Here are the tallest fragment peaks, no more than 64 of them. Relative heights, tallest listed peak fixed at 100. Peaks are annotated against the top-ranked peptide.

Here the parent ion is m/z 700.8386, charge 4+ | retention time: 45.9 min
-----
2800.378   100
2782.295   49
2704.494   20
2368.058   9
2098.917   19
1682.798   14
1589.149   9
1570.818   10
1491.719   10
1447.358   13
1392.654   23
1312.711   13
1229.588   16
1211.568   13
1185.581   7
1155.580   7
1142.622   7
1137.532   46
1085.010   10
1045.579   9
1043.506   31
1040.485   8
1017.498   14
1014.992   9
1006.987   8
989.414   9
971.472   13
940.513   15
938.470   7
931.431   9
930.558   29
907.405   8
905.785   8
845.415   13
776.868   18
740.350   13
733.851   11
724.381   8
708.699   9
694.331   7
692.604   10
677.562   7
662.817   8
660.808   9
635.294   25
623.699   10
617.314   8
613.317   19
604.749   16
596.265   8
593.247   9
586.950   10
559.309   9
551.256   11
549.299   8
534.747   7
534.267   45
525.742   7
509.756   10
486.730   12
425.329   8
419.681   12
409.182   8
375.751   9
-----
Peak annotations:
1137.532  b_11
1043.506  y_9
635.294  y_5
1392.654  y_11
1229.588  y_10
1017.498  y_18^2
1211.568  y_10-18
Best candidate: STQDTVIALDALSAYWIASHTTEER, carrying a sodium ion in place of a proton (+21.982 Da) at an undetermined site
Reliability: 40%
Other contenders: nothing close

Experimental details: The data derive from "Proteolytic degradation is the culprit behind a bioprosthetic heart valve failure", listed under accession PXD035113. The biological source of the sample is Homo sapiens. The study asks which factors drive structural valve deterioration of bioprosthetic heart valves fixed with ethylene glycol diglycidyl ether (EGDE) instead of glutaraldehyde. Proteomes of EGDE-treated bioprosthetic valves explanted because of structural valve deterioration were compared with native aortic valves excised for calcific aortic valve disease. Digestion was done with trypsin. Mass spectrometer used: maXis.